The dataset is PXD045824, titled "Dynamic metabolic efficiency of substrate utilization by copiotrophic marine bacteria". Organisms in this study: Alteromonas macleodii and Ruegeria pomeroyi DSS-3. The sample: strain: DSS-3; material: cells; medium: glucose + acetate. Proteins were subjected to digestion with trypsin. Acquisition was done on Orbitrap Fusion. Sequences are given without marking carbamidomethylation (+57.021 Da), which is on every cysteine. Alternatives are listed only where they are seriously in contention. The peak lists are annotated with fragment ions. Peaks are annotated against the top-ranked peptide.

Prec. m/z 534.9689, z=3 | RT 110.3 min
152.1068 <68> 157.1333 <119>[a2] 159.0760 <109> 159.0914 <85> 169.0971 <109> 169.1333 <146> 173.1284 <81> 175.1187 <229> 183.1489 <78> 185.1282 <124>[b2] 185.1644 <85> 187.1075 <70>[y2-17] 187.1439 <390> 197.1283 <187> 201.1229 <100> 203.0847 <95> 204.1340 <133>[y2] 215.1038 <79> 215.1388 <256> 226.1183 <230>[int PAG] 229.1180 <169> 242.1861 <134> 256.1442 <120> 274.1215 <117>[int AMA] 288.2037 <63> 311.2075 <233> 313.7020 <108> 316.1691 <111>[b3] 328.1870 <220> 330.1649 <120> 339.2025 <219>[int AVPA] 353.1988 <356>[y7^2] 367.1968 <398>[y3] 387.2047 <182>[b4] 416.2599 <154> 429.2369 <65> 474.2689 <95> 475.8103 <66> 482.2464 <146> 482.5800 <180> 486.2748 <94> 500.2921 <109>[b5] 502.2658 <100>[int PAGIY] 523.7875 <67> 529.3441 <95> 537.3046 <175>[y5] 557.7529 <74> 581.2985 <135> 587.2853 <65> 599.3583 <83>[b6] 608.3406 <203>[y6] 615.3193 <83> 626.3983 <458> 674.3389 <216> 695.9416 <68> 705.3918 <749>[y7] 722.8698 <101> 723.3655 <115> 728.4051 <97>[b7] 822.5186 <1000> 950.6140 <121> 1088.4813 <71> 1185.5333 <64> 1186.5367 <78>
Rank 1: IAMALVEAVPAGIYGK (99%)
Modified residues: none
Chemical formula: C74H123N17O20S
Monoisotopic mass: 1601.8851 Da
Error: -0.1 ppm
Cleavages seen: 11 of 15
Observed mass: 1601.885 Da
Order taken from the database: I1-A2, A8-V9, G12-I13, G15-K16
Likely co-fragmented peptide: LTLDVLKPVPLAGIR [z=3] - y1 175.1187, b2 215.1388, y2 288.2037, y4 416.2599, y5 529.3441, y6 626.3983, y8 822.5186, y9 950.6140